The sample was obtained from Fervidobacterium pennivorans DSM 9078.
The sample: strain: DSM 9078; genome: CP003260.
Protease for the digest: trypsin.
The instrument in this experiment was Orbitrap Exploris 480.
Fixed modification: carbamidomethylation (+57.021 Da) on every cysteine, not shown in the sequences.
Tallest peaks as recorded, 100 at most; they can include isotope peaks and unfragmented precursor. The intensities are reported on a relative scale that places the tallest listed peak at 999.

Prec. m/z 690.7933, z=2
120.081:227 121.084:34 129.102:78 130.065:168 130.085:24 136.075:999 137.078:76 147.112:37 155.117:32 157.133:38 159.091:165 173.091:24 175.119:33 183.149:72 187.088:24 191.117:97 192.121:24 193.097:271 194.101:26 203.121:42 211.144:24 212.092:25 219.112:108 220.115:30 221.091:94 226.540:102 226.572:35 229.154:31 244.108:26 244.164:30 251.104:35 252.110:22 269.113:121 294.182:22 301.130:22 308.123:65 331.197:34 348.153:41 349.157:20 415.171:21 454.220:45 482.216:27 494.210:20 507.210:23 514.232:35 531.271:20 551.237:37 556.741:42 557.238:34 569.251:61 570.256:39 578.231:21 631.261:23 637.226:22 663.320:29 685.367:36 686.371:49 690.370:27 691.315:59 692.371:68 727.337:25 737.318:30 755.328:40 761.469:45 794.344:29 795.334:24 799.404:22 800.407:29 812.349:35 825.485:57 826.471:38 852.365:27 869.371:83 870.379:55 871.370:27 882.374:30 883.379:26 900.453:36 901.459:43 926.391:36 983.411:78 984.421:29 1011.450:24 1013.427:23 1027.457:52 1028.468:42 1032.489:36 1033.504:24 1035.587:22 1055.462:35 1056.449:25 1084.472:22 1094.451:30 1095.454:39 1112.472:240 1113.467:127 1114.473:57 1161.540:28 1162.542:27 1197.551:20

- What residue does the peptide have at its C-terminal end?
  S (serine).

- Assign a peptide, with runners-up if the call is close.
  {"VMNHSWGGWGYS": 0.99}

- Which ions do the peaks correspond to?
  136.075 (Y immonium), 137.078 (Y immonium iso1), 159.091 (W immonium), 193.097 (GY-CO internal), 194.101 (GY-CO internal iso1), 203.121 (a2), 221.091 (GY internal), 244.108 (WG internal), 251.104 (y2-H2O), 252.110 (NH internal), 269.113 (y2), 301.130 (WGG internal), 308.123 (y3-H2O), 454.220 (a4), 482.216 (b4), 551.237 (b5-H2O), 556.741 (b10²⁺), 557.238 (b10²⁺ iso1), 569.251 (b5), 570.256 (b5 iso1), 727.337 (a6), 737.318 (b6-H2O), 755.328 (b6), 794.344 (b7-H2O), 812.349 (b7), 869.371 (b8), 870.379 (b8 iso1), 1084.472 (a10), 1095.454 (b10-NH3), 1112.472 (b10), 1113.467 (b10 iso1), 1114.473 (b10 iso2)

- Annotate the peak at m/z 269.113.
  The signal at m/z 269.113 is annotated y2: the last 2 residues (YS), charge 1+.

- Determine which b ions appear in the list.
  b4, b5, b6, b7, b8 and b10.